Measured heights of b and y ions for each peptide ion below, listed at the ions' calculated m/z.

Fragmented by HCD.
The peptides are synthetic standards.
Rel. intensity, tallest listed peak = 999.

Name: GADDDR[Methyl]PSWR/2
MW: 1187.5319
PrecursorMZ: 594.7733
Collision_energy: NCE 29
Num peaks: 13
129.066 50 b2
175.119 150 y1
244.093 40 b3
358.204 959 y5^2
361.198 20 y2
415.717 999 y6^2
448.230 20 y3
473.230 519 y7^2
474.147 10 b5
530.744 50 y8^2
545.283 330 y4
644.263 90 b6
1014.428 100 b9

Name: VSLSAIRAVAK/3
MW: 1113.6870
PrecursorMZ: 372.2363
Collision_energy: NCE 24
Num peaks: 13
147.113 60 y1
159.113 100 y3^2
187.108 80 b2
218.150 60 y2
364.742 30 y7^2
408.259 250 y8^2
464.801 490 y9^2
508.317 999 y10^2
544.357 20 y5
657.441 20 y6
728.478 40 y7
798.483 40 b8
815.510 130 y8

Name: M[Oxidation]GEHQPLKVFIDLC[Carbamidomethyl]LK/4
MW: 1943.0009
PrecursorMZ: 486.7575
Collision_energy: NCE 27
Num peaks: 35
147.113 150 y1
205.064 20 b2
210.617 10 y3^2
236.086 40 b4^2
260.197 100 y2
267.159 50 y4^2
300.116 150 b5^2
324.673 50 y5^2
334.107 20 b3
381.215 30 y6^2
395.202 20 b10^3
420.228 360 y3
449.269 200 y11^3
454.749 30 y7^2
469.232 20 b8^2
471.166 150 b4
491.955 20 y12^3
518.766 60 b9^2
533.312 440 y4
537.641 40 y13^3
568.331 100 y9^2
592.300 120 b10^2
599.224 60 b5
599.662 280 y15^3
624.873 50 y10^2
648.339 999 y5
673.399 709 y11^2
706.356 100 b12^2
737.429 20 y12^2
761.423 180 y6
762.898 10 b13^2
809.361 40 b7
908.491 150 y7
1007.559 90 y8
1135.654 30 y9

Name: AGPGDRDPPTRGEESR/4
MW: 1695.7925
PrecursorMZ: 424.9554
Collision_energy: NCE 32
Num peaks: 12
129.066 40 b2
175.119 20 y1
262.151 100 y2
393.195 60 b12^3
433.885 20 y11^3
466.233 60 y8^2
472.227 10 y12^3
491.234 150 y13^3
514.760 999 y9^2
523.585 70 y14^3
542.592 60 y15^3
577.258 30 y5

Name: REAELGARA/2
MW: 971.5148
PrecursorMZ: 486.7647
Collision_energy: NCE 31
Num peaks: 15
246.156 60 y2
286.151 200 b2
300.161 80 b5^2
317.193 40 y3
328.672 70 b6^2
357.188 170 b3
374.215 150 y4
442.241 749 b8^2
486.231 999 b4
599.315 470 b5
616.341 280 y6
656.336 719 b6
687.378 759 y7
727.373 729 b7
816.421 739 y8

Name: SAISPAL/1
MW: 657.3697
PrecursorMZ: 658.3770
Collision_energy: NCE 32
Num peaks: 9
132.102 10 y1
159.076 50 b2
203.139 100 y2
272.160 180 b3
300.192 999 y3
359.193 130 b4
387.224 310 y4
456.245 30 b5
527.282 50 b6

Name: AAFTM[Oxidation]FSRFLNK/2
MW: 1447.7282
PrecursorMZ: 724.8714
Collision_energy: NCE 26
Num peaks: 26
143.081 94 b2
147.113 375 y1
261.156 780 y2
290.150 187 b3
374.240 156 y3
391.198 156 b4
464.721 94 b8^2
521.308 156 y4
529.776 125 y8^2
538.255 156 b9^2
580.300 500 y9^2
594.797 62 b10^2
651.819 125 b11^2
653.834 999 y10^2
677.409 125 y5
685.301 62 b6
689.353 281 y11^2
764.441 250 y6
911.510 343 y7
928.435 219 b8
1058.545 219 y8
1075.503 187 b9
1159.593 219 y9
1188.587 593 b10
1302.630 281 b11
1306.661 62 y10

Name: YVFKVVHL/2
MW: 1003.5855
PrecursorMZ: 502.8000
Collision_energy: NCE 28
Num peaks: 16
132.102 40 y1
263.139 400 b2
269.161 310 y2
298.200 10 y5^2
368.229 110 y3
371.734 310 y6^2
410.207 20 b3
421.268 150 y7^2
437.253 170 b7^2
467.298 140 y4
595.393 230 y5
637.371 60 b5
736.439 110 b6
742.461 999 y6
841.529 100 y7
873.498 60 b7

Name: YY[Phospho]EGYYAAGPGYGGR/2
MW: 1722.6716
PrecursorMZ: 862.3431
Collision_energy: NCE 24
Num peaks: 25
175.119 30 y1
232.140 40 y2
289.162 210 y3
407.100 529 b2
452.225 50 y4
509.247 30 y5
536.143 330 b3
593.164 270 b4
606.299 390 y6
659.297 30 y13^2
663.321 999 y7
734.358 769 y8
756.228 270 b5
780.811 20 y14^2
805.395 779 y9
919.291 180 b6
968.458 759 y10
990.328 190 b7
1061.365 230 b8
1118.387 110 b9
1131.522 160 y11
1188.543 370 y12
1272.461 20 b11
1317.586 380 y13
1435.524 50 b12

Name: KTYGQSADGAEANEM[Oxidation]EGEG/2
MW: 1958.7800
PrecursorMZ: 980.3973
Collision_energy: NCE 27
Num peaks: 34
205.082 100 y2
230.150 190 b2
262.103 110 y3
391.146 470 y4
393.213 250 b3
450.235 80 b4
538.181 639 y5
554.749 60 b11^2
578.293 490 b5
590.267 60 b12^2
647.289 160 b13^2
665.325 280 b6
667.224 260 y6
711.810 729 b14^2
736.362 569 b7
781.267 360 y7
785.328 460 b15^2
849.849 559 b16^2
851.389 949 b8
852.304 330 y8
878.360 380 b17^2
908.411 210 b9
942.881 470 b18^2
979.448 919 b10
981.347 240 y9
1052.384 60 y10
1108.491 999 b11
1179.528 879 b12
1224.432 80 y12
1293.571 480 b13
1295.469 50 y13
1382.501 30 y14
1422.613 330 b14
1569.649 60 b15

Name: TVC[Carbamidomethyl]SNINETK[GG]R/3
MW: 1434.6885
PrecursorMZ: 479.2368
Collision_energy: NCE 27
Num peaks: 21
175.119 100 y1
201.123 390 b2
259.656 20 y3^2
361.154 110 b3
381.199 50 y5^2
417.257 120 y2
437.741 40 y6^2
448.186 30 b4
494.762 40 y7^2
518.305 410 y3
538.278 80 y8^2
562.229 150 b5
618.294 699 y9^2
647.347 480 y4
667.828 20 y10^2
675.313 80 b6
761.390 999 y5
789.356 20 b7
874.474 150 y6
988.517 170 y7
1075.549 60 y8

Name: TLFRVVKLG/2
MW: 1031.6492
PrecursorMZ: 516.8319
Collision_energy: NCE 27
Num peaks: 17
189.123 380 y2
215.139 180 b2
309.192 20 b5^2
317.218 170 y3
358.726 30 b6^2
362.207 10 b3
409.766 30 y7^2
416.287 30 y4
422.774 100 b7^2
466.308 40 y8^2
479.316 999 b8^2
518.309 30 b4
617.377 70 b5
671.456 30 y6
716.445 509 b6
818.525 250 y7
844.540 759 b7

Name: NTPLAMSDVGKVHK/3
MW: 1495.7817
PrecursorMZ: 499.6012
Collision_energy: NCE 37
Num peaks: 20
147.113 752 y1
216.098 752 b2
284.172 639 y2
284.682 82 y5^2
334.216 288 y6^2
383.240 391 y3
426.235 93 b4
435.246 93 y8^2
500.766 278 y9^2
511.335 72 y4
536.284 587 y10^2
568.357 896 y5
592.826 391 y11^2
641.353 484 y12^2
667.425 536 y6
782.452 319 y7
869.484 999 y8
1000.524 669 y9
1071.562 886 y10
1184.646 113 y11

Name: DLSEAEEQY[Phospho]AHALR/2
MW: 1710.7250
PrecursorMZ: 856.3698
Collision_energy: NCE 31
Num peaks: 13
175.119 709 y1
229.118 999 b2
288.203 290 y2
316.150 210 b3
359.240 330 y3
496.299 689 y4
567.336 220 y5
634.277 380 y10^2
742.314 360 y12^2
810.366 380 y6
938.424 280 y7
1196.510 290 y9
1267.547 380 y10